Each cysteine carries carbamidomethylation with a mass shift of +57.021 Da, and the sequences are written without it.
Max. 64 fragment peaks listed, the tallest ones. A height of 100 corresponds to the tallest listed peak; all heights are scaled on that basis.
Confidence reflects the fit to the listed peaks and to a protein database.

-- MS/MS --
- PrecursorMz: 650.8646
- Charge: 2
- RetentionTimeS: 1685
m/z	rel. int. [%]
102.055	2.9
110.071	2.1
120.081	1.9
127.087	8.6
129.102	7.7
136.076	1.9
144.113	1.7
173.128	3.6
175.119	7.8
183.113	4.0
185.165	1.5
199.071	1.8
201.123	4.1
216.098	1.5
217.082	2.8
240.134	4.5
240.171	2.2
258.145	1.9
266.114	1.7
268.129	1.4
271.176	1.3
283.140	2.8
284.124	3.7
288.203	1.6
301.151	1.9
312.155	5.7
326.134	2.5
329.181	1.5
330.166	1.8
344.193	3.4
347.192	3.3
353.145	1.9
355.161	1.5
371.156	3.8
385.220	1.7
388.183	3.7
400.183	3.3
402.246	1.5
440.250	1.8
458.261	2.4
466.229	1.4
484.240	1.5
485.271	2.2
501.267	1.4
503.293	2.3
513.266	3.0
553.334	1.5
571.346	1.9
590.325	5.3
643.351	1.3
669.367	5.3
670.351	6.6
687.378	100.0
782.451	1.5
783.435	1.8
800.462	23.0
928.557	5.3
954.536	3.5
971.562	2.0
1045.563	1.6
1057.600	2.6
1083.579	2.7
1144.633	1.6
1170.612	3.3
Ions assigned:
ion	m/z
y1 +R	175.119
y2 +L	288.203
y3 +N	402.246
y4 +T	503.293
y5 +S	590.325
y6 +P	687.378
y6++	344.193
y7 +L	800.462
y8 +K(+43.01)	971.562
b2 +LS	201.123
b3 +E	330.166
b4 +K(+43.01)	501.267
y2-NH3	271.176
y3-NH3	385.220
y6-H2O	669.367
y6-NH3	670.351
y7-H2O	782.451
y7-NH3	783.435
y8-NH3	954.536
y9-NH3	1083.579
y10-NH3	1170.612
b2-H2O	183.113
b3-H2O	312.155
b4-NH3	484.240
a2	173.128
internal SE-H2O	199.071
internal TN	216.098
internal SE	217.082
internal EK(+43.01)-H2O	283.140
internal EK(+43.01)	301.151
internal TNL	329.181
internal SEK(+43.01)	388.183
internal PSTN	400.183
internal PSTNL	513.266
immonium E	102.055
Ranked matches:
1. LSEK(+43.01)LPSTNLR	90%
Mods: carbamylation on K4 | Precursor mass error: -0.0 ppm | Share of listed intensity explained: 74% | Protein match: 4-hydroxyphenylpyruvate dioxygenase (O3P69_012295, A0AAW0TD98) | Species: Scylla paramamosain | Measured neutral mass: 1299.715 Da

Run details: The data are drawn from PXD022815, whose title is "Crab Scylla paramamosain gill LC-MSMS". The sample was prepared from Scylla paramamosain. enzyme=trypsin. Spectra from Orbitrap Fusion Lumos, fragmentation method HCD.